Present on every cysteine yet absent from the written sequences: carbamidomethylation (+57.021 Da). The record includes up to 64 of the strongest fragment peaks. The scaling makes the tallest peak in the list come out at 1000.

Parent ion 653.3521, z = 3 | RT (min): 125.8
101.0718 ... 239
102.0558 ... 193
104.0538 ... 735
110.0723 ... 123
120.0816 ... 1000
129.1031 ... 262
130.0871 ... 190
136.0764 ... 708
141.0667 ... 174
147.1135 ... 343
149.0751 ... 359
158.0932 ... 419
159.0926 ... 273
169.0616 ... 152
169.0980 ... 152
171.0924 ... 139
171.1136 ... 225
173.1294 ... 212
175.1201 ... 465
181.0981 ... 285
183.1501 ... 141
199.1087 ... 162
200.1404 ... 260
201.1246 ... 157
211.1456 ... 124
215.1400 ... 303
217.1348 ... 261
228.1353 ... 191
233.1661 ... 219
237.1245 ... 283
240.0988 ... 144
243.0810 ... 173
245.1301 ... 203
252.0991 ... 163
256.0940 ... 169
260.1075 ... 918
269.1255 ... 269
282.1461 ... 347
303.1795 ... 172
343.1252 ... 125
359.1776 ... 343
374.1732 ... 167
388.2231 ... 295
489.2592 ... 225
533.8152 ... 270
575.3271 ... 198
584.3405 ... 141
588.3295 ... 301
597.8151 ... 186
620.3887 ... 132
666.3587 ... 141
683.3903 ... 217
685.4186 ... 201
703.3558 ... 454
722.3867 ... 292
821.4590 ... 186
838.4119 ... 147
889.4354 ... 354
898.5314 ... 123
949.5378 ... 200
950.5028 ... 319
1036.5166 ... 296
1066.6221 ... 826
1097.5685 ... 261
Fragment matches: 175.1201 (y1) | 685.4186 (y5) | 898.5314 (y7) | 1066.6221 (y9) | 533.8152 (y9++) | 584.3405 (y10++) | 683.3903 (y12++) | 260.1075 (b2) | 359.1776 (b3) | 158.0932 (y1-NH3) | 243.0810 (b2-NH3) | 101.0718 (imm(Q)) | 104.0538 (imm(M)) | 110.0723 (imm(H)) | 120.0816 (imm(F)) | 136.0764 (imm(Y))
Assignment: MQVAYPTTPANVFHLLR, 99%
Modifications: none
Chemical formula: C90H140N24O23S
Monoisotopic mass: 1957.0244 Da
Mass error: +5.1 ppm
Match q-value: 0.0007
Taxon: Candida albicans
Precursor neutral mass: 1957.034 Da
Peptide ends: one end was not made by the enzyme
Residues the ladder does not order: M1-Q2, A4-Y5, P6-T7, P9-A10, N11-V12, F13-L16

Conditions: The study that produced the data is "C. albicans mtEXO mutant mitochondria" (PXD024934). The material is from Candida albicans. Conditions of this sample: material: isolated mitochondria; extract: FASP trypsin digest. Protease: trypsin. The mass spectrometer used was LTQ Orbitrap Elite, with HCD as the fragmentation method.